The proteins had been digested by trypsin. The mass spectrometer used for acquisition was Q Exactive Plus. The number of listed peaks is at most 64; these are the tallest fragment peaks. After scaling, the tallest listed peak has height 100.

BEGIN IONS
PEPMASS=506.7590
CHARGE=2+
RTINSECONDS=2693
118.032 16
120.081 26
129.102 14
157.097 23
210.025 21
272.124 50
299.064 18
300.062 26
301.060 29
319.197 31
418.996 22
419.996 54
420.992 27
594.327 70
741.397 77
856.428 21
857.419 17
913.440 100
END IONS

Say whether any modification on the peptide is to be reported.
No, there is none to report.

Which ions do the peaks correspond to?
913.44,y9
741.40,y7
594.33,y6
272.12,b3
319.20,y3
120.08,imm. F
157.10,b2
856.43,y8
129.10,a2

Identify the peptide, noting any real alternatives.
VGDFGFATAK [0.99]